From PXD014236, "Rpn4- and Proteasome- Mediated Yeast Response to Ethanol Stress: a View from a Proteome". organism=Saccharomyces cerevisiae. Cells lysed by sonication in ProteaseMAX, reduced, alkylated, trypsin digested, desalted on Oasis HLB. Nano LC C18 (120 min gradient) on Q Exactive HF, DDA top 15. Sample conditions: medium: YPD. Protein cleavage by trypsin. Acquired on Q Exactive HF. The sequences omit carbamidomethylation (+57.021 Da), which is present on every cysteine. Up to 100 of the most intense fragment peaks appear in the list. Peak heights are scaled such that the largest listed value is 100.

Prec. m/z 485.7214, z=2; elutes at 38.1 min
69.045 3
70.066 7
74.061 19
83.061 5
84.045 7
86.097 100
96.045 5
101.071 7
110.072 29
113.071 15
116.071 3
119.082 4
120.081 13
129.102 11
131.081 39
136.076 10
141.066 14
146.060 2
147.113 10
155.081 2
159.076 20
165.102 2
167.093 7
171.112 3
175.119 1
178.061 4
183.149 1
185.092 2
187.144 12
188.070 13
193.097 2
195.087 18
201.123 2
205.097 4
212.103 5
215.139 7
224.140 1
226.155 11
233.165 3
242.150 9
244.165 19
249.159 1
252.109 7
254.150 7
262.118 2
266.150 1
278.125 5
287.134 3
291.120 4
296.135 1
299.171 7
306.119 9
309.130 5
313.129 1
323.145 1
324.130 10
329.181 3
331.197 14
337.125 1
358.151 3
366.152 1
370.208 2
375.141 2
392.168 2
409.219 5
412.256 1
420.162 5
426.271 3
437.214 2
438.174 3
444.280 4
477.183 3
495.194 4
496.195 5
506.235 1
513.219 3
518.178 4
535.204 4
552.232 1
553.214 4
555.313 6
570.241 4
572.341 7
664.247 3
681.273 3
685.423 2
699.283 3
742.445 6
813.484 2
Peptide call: GTLEGHNGW (prob. 0.95)
PTMs: none
Precursor error: -2.3 ppm
Protein's organism: Saccharomyces cerevisiae
Order not fixed by the main ion series: G1-T2, H6-N7
Matched peaks: 74.061 = immonium T; 84.045 = immonium E-H2O; 86.097 = immonium L/I; 110.072 = immonium H; 131.081 = a2; 141.066 = b2-H2O; 159.076 = b2; 167.093 = internal-GH-CO; 187.144 = internal-TL-CO; 195.087 = internal-GH; 205.097 = y1; 215.139 = internal-TL; 244.165 = a3; 252.109 = internal-HN; 254.150 = b3-H2O; 262.118 = y2; 306.119 = internal-EGH-H2O; 309.130 = internal-GHN; 324.130 = internal-EGH; 358.151 = y3-H2O; 366.152 = internal-GHNG; 437.214 = internal-LEGH; 438.174 = internal-EGHN; 496.195 = y4-NH3; 513.219 = y4; 553.214 = y5-NH3; 570.241 = y5; 681.273 = y6-H2O; 699.283 = y6